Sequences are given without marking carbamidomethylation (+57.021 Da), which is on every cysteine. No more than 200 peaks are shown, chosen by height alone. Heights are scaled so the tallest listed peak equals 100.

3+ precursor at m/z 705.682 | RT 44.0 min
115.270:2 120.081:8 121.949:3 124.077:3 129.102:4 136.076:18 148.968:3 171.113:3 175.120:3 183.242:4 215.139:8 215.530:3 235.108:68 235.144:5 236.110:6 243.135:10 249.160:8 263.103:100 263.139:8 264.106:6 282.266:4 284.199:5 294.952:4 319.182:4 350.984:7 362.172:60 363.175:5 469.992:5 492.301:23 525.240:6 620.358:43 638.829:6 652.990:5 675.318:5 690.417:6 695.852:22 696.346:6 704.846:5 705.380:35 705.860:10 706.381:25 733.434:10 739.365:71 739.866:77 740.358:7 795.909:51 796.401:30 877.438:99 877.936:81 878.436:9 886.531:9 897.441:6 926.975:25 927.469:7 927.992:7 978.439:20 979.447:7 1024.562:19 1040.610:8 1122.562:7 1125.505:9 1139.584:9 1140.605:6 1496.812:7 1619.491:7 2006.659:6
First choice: DFVYISGGHDYQIGPYRK
Conf.: 99%
Modified residues: none
Theoretical neutral mass: 2114.0221 Da
Matched intensity: 72%
Observed mass: 2114.024 Da
Order not fixed by the main ion series: D1-F2, Y11-Q12, G14-K18
Interpreted peaks:
F immonium	120.081
y1-H2O	129.102
Y immonium	136.076
internal-IG	171.113
a2	235.108
internal-VY-CO	235.144
a2 isotope	236.110
b2	263.103
internal-VY	263.139
b2 isotope	264.106
b3	362.172
b3 isotope	363.175
b4	525.240
y5	620.358
y10++	638.829
y12++	695.852
y6	733.434
y13++	739.365
y13++ isotope	739.866
y14++	795.909
y15++	877.438
y15++ isotope	877.936
y15++ 2nd isotope	878.436
y16++	926.975
y16++ isotope	927.469
y8	1024.562
y9-NH3	1122.562
y9	1139.584

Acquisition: Sample species: Homo sapiens. The peptides result from digestion with trypsin. Note that fragmentation was by HCD.